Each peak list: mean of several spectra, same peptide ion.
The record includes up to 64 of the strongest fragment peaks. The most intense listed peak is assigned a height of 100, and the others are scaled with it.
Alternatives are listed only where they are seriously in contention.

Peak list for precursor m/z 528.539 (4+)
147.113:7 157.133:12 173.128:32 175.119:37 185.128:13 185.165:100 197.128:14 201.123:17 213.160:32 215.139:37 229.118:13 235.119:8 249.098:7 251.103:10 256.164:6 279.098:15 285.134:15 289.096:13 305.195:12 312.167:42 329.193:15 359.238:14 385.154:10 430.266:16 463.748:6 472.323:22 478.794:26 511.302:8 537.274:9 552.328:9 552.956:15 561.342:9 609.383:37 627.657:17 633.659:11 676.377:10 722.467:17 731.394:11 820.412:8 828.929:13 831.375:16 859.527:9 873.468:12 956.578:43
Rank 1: LVEIC[+57.0215]QQHFPHLHILAR [secure]
PTMs: carbamidomethylation on C5
Formula: C96H151N29O23S
Share of listed intensity explained: 65%
Backbone bonds with an ion: 10 of 16
Residues whose order the peaks leave open: L1-V2, E3-I4, C5-H8, L15-A16
Fragment annotation: 157.133 [int(LA-CO)] | 175.119 [y1] | 185.128 [int(LA)] | 185.165 [a2] | 201.123 [int(VE-CO)] | 213.160 [b2] | 229.118 [int(VE)] | 235.119 [int(PH)] | 285.134 [int(HF)] | 289.096 [int(C[+57.0215]Q)] | 305.195 [y5^2] | 359.238 [y3] | 430.266 [y7^2] | 472.323 [y4] | 478.794 [y8^2] | 552.328 [y9^2] | 552.956 [y13^3] | 609.383 [y5] | 633.659 [y15^3] | 676.377 [y11-NH3^2] | 722.467 [y6] | 820.412 [b13^2] | 828.929 [y13^2] | 859.527 [y7] | 956.578 [y8]

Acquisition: Species: Escherichia coli. Ions fragmented via HCD.